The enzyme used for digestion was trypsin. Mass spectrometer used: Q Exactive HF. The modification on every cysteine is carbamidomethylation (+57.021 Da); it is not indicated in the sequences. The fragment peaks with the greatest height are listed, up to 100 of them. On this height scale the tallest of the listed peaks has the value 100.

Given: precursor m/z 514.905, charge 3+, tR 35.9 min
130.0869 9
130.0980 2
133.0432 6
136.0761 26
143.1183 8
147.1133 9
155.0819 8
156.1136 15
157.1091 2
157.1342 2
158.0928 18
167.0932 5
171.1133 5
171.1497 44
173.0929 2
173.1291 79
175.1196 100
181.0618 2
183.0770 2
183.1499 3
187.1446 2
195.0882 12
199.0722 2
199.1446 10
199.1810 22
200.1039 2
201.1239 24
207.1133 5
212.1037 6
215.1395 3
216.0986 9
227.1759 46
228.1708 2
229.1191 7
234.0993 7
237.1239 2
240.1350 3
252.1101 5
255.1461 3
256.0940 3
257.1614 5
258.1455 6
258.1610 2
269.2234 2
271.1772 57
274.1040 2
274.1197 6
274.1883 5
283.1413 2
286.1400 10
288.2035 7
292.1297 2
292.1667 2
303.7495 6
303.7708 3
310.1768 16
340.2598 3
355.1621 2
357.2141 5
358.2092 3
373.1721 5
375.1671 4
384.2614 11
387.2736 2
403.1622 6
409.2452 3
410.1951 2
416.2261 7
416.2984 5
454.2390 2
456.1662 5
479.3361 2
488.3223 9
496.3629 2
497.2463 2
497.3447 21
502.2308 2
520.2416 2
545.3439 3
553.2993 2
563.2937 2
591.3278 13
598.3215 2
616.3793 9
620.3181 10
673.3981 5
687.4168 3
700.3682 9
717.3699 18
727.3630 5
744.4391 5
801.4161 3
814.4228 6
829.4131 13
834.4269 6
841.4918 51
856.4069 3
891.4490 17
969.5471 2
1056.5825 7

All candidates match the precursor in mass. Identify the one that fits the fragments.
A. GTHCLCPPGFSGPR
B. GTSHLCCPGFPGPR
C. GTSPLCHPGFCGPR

Candidate A. For the b and y ions, the match counts are 7 for A, 1 for B and 1 for C.

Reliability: high
Fragment matches: immonium C(cam) at 133.0432, y1-H2O+ at 157.1091, y1-NH3+ at 158.0928, y1+ at 175.1196, y4-NH3++ at 200.1039, y2-NH3+ at 255.1461, y4+ at 416.2261, b4+ at 456.1662, y5+ at 563.2937, y6+ at 620.3181, y7+ at 717.3699, y8+ at 814.4228
Looks chimeric with: SLDGISQPAQELKR [z=3] - b2+ at 201.1239, b4+ at 373.1721, y3+ at 416.2984, y4+ at 545.3439, y5+ at 673.3981, y6+ at 744.4391, y7+ at 841.4918, y8+ at 969.5471, y9+ at 1056.5825